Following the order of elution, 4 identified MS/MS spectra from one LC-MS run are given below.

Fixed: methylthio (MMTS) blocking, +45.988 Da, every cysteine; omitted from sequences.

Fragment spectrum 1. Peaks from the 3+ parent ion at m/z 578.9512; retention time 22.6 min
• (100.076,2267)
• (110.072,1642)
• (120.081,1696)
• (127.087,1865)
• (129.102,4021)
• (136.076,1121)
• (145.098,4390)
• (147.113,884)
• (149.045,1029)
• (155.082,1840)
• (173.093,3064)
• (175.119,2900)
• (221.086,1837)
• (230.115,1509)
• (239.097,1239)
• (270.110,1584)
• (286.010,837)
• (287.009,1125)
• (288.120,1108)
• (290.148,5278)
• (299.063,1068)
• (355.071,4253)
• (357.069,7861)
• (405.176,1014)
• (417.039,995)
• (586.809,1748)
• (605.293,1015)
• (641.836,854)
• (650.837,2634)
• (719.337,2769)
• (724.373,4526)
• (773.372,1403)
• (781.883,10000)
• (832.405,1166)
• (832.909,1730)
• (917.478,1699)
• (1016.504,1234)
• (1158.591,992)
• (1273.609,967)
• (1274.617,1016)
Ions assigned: 120.08: imm F, 145.10: a(2), 155.08: b(2)-H2O, 173.09: b(2), 175.12: y(1), 270.11: b(3)-H2O, 288.12: b(3), 290.15: y(2), 405.18: y(3), 586.81: y(10)(2+), 605.29: y(5), 641.84: y(11)-H2O(2+), 650.84: y(11)(2+), 719.34: b(6), 724.37: y(12)(2+), 773.37: y(13)-NH3(2+), 781.88: y(13)(2+), 832.41: y(14)(2+), 832.91: y(14)(2+)+i, 1016.50: b(9)
Putative IDs:
1) ATDFQRPTVNTVDDR 99%
Theoretical neutral mass: 1733.8333 Da
Organism: Saccharomyces cerevisiae

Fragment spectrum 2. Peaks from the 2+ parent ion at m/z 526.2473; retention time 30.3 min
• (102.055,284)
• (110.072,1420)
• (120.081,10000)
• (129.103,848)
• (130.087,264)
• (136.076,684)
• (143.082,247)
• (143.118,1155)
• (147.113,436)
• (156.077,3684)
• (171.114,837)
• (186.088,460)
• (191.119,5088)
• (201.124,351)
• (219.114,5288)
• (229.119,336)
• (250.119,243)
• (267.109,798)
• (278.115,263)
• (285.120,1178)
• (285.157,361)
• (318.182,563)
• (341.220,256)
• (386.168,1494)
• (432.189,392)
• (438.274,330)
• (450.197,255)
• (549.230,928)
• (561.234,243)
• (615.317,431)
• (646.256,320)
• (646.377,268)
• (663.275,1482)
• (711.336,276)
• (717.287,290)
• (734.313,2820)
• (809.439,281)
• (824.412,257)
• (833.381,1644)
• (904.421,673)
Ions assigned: 102.06: imm E, 110.07: imm H, 120.08: imm F, 136.08: imm Y, 143.12: internal AV-CO, 156.08: y(1), 171.11: internal AV, 186.09: internal AN, 191.12: a(2), 219.11: b(2), 250.12: internal NY-CO, 267.11: y(2)-H2O, 278.12: internal NY, 285.12: y(2), 285.16: internal VAN, 318.18: b(3), 386.17: y(3), 450.20: internal ANYT, 549.23: y(4), 663.28: y(5), 717.29: y(6)-NH3, 734.31: y(6), 833.38: y(7), 904.42: y(8)
Putative IDs:
1) FAVANYTEH 99%
Theoretical neutral mass: 1050.4771 Da
Organism: Saccharomyces cerevisiae

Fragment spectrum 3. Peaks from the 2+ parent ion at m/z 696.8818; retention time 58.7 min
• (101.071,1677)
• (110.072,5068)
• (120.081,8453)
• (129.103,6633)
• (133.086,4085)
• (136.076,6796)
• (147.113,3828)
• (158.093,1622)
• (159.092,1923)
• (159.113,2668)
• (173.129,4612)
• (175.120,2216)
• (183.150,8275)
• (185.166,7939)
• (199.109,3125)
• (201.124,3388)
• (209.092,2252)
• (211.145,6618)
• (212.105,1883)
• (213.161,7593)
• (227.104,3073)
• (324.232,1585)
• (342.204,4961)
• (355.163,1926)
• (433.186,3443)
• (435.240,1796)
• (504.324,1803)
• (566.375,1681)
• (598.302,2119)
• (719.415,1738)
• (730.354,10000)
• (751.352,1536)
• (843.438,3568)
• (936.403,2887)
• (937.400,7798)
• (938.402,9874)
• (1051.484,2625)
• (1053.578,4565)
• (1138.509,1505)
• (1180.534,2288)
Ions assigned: 110.07: imm H, 136.08: imm Y, 199.11: a(2), 209.09: b(2)-H2O, 227.10: b(2), 324.23: internal IPI, 433.19: y(3), 435.24: internal PTVH, 598.30: internal PTVHY, 730.35: y(6), 843.44: y(7), 1053.58: y(9)
Putative IDs:
1) EPIPIIPTVHYN 85%
Theoretical neutral mass: 1391.7449 Da
Organism: Saccharomyces cerevisiae

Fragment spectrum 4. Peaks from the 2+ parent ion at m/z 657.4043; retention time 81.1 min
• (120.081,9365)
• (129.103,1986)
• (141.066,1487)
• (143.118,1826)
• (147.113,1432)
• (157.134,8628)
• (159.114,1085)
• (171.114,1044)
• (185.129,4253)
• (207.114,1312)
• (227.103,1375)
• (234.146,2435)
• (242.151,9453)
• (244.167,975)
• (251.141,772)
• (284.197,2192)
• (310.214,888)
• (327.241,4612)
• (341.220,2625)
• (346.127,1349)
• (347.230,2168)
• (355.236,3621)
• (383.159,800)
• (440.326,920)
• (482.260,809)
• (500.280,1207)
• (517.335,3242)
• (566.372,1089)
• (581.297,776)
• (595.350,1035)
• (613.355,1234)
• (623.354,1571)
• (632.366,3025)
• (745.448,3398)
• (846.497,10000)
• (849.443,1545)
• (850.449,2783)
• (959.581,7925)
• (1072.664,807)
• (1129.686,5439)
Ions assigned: 129.10: y(1)-H2O, 143.12: internal LG-CO, 147.11: y(1), 157.13: a(2), 171.11: internal LG, 185.13: b(2), 234.15: y(2), 242.15: b(3), 284.20: internal LGL, 327.24: a(4), 347.23: y(3), 355.24: b(4), 517.34: y(5), 632.37: y(6), 745.45: y(7), 846.50: y(8), 959.58: y(9), 1072.66: y(10), 1129.69: y(11)
Putative IDs:
1) ALGLLTLDGIISK 99%
Theoretical neutral mass: 1312.7966 Da
Organism: Saccharomyces cerevisiae

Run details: Sample organism: Saccharomyces cerevisiae. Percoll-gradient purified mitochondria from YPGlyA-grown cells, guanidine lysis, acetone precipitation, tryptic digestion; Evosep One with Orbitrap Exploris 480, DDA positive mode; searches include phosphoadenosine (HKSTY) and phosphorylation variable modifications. Experimental condition: material: mitochondria; method: Orbitrap Exploris 480, DDA positive mode. Proteins were subjected to digestion with trypsin.